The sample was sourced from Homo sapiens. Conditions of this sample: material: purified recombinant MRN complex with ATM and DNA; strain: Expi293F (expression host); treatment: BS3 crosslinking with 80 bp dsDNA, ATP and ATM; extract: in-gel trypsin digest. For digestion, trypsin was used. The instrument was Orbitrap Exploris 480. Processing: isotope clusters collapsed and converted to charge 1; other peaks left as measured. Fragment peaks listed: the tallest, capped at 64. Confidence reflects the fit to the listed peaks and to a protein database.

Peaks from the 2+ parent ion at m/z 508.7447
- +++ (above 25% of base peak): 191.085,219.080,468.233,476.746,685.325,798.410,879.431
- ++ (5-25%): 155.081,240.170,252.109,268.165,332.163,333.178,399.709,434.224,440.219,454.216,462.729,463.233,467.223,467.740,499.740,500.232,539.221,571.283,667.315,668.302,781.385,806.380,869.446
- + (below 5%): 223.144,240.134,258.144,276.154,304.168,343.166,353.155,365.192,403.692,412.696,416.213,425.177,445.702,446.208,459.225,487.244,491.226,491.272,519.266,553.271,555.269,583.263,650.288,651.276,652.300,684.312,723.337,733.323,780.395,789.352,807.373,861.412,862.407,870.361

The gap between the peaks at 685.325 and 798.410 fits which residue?
Spacing 113.085 -> leucine or isoleucine (L/I), residue mass 113.084.

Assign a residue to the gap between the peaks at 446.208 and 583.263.
Peak-to-peak difference 137.055; matches histidine (H), residue mass 137.059.

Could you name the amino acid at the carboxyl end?
Lysine, K.

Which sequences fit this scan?
1) M[+15.9949]AINHTGEK: 99%

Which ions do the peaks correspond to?
155.08 -> b2-64 | 191.09 -> a2 | 219.08 -> b2 | 252.11 -> internal NH | 258.14 -> y2-18 | 268.17 -> b3-64 | 276.15 -> y2 | 304.17 -> a3 | 332.16 -> b3 | 333.18 -> y3 | 343.17 -> y6^2+ | 353.16 -> internal NHT | 365.19 -> internal INH | 399.71 -> y7^2+ | 416.21 -> y4-18 | 425.18 -> internal HTGE | 434.22 -> y4 | 446.21 -> b4 | 476.75 -> parent-64^2+ | 499.74 -> parent-18^2+ | 500.23 -> parent-17^2+ | 519.27 -> b5-64 | 553.27 -> y5-18 | 555.27 -> a5 | 571.28 -> y5 | 583.26 -> b5 | 667.32 -> y6-18 | 668.30 -> y6-17 | 684.31 -> b6 | 685.33 -> y6 | 780.40 -> y7-18 | 781.39 -> y7-17 | 798.41 -> y7 | 806.38 -> b8-64 | 869.45 -> y8

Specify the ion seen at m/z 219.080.
The peak at m/z 219.080 belongs to b2, i.e. the first 2 residues (MA), charge 1+.

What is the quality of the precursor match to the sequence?
From the calculated m/z, 508.7451, an error of -0.8 ppm follows.